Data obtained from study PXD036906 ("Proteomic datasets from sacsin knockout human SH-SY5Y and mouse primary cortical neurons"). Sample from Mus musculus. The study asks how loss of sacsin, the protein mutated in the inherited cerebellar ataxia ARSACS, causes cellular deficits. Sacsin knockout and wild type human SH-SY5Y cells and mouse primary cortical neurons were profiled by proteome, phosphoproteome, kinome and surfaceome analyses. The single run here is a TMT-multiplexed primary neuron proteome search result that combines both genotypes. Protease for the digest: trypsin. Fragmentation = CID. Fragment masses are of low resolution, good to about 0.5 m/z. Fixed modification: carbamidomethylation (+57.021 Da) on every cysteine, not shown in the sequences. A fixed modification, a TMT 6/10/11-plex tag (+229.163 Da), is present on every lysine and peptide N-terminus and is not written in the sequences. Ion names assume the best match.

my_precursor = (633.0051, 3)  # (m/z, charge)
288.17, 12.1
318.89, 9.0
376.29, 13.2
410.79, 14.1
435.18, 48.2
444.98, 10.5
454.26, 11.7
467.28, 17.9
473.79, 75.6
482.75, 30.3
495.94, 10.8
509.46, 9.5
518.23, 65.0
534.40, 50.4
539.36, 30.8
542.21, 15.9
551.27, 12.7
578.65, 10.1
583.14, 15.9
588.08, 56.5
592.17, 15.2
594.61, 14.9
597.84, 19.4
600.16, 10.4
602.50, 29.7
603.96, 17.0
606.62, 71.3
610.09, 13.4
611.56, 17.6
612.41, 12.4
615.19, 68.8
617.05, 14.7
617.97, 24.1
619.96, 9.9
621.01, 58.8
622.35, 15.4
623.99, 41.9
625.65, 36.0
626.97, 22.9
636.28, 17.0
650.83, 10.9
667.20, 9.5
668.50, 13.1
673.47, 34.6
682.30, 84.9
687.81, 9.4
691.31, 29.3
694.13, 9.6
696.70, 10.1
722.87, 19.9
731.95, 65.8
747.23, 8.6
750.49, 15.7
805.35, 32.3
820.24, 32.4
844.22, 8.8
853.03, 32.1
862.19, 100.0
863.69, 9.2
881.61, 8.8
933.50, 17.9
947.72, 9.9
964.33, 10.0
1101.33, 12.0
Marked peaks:
mz,ion
288.17,y2 +IR
435.18,y3 +F
534.40,y4 +V
747.23,y6 +NV
933.50,y8 +AN(deam)
467.28,y8^2+
495.94,y9^2+ +G
539.36,y10^2+ +S
603.96,y11^2+ +E
696.70,y13^2+ +SV
592.17,b3 +FQS
691.31,b4 +V
820.24,b5 +E
964.33,b7 +SG
482.75,b7^2+
518.23,b8^2+ +A
682.30,b11^2+ +N(deam)NV
731.95,b12^2+ +V
805.35,b13^2+ +F
473.79,b7-H2O^2+
623.99,b10-H2O^2+
853.03,b14-H2O^2+
862.19,b14^2+ or y7
626.97,parent-H2O^3+
ID: FQSVESGAN(deam)NVVFIR
Confidence: leaning, 75%
Competing matches: FQSVESGANN(deam)VVFIR (doubtful, 25%)
These differ only in where the modification sits.
From protein: THUMP domain-containing protein 1 (Thumpd1, Q99J36)
Residues: 117-131
Protein's organism: Mus musculus